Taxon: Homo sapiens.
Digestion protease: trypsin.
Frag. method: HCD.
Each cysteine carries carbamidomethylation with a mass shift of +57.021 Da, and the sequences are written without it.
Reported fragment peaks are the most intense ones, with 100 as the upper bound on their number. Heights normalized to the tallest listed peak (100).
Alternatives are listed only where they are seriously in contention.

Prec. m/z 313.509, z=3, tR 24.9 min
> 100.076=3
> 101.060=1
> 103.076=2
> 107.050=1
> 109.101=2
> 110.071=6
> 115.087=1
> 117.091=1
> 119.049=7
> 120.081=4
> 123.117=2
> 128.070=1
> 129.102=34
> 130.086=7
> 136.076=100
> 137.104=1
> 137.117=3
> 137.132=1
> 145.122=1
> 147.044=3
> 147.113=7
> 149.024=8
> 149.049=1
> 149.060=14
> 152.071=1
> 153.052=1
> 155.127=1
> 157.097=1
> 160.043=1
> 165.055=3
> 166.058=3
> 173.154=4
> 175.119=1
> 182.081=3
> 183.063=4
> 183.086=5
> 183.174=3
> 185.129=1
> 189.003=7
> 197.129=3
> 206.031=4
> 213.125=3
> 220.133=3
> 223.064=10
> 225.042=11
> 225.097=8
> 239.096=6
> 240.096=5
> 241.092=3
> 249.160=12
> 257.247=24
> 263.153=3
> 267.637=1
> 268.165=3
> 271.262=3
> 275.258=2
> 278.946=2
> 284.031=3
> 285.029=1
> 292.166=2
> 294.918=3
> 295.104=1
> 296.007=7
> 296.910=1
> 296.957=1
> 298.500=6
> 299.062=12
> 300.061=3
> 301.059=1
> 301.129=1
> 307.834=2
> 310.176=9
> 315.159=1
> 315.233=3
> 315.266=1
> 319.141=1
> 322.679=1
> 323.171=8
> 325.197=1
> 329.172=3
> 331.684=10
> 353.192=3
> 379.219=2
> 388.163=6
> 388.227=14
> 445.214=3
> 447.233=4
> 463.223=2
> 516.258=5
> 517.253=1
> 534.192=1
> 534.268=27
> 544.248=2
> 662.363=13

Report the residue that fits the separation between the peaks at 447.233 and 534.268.
The spacing comes out at 87.035. That corresponds to serine (S), residue mass 87.032.

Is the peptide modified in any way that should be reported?
None to report.

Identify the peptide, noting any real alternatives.
YIKSHYK
Certainty: 99%

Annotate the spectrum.
immonium H (110.071) | y1-H2O+ (129.102) | y1-NH3+ (130.086) | immonium Y (136.076) | y1+ (147.113) | int SH (225.097) | a2+ (249.160) | y4++ (267.637) | y2-H2O+ (292.166) | int HY (301.129) | precursor-NH3+++ (307.834) | y2+ (310.176) | y5-H2O++ (322.679) | y5-NH3++ (323.171) | y5++ (331.684) | int KSH (353.192) | y6-H2O++ (379.219) | int SHY (388.163) | y6++ (388.227) | y3+ (447.233) | y4-H2O+ (516.258) | y4+ (534.268) | y5+ (662.363)